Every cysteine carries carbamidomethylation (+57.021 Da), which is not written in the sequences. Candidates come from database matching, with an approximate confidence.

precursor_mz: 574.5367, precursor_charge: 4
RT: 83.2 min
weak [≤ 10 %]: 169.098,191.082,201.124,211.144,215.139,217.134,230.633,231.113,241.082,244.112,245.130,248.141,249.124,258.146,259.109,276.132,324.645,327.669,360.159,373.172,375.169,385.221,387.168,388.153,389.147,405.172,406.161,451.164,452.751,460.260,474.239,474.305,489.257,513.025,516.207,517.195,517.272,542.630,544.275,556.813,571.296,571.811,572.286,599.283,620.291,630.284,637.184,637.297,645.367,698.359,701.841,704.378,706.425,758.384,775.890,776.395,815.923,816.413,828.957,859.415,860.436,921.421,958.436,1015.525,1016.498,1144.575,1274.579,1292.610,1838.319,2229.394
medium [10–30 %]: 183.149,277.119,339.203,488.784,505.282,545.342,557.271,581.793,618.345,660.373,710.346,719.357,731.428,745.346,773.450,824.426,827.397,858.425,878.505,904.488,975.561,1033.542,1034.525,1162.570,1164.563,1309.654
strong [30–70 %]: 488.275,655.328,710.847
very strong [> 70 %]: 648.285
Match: KMDICPLQFEEMIDRLEK (firm)
Mods: only the fixed ones | Theoretical neutral mass: 2294.1109 Da | Mass error: +3.0 ppm | Intensity explained: 60% | Bond coverage: 11 of 17 | Protein match: Enhancer of polycomb homolog 1 (EPC1, Q9H2F5) | Protein positions: 131-148 | Measured neutral mass: 2294.118 Da | Order taken from the database: K1-D3, I4-C5, R15-K18
Fragment ions:
- 545.342: y4
- 660.373: y5
- 773.450: y6
- 904.488: y7
- 452.751: y7++
- 1033.542: y8
- 517.272: y8++
- 1162.570: y9
- 581.793: y9++
- 1309.654: y10
- 655.328: y10++
- 719.357: y11++
- 775.890: y12++
- 824.426: y13++
- 375.169: b3
- 648.285: b5
- 324.645: b5++
- 745.346: b6
- 373.172: b6++
- 858.425: b7
- 258.146: y2-H2O
- 1015.525: y8-H2O
- 1016.498: y8-NH3
- 1144.575: y9-H2O
- 1292.610: y10-NH3
- 710.346: y11-H2O++
- 710.847: y11-NH3++
- 815.923: y13-NH3++
- 630.284: b5-H2O
- 620.291: a5
- 183.149: int. PL-CO
- 211.144: int. PL
- 245.130: int. MI
- 249.124: int. FE-CO
- 259.109: int. FE-H2O
- 277.119: int. FE
- 339.203: int. PLQ
- 360.159: int. MDI
- 385.221: int. IDR
- 388.153: int. FEE-H2O
- 389.147: int. DIC
- 406.161: int. FEE
- 776.395: y12++ iso1

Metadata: Origin (species): Homo sapiens. Sample conditions: strain: U2OS; treatment: hydroxyurea; time: 24 h; extract: His10-SUMO-2 conjugate purification (denaturing). Proteins were subjected to digestion with trypsin. Fragmented using HCD.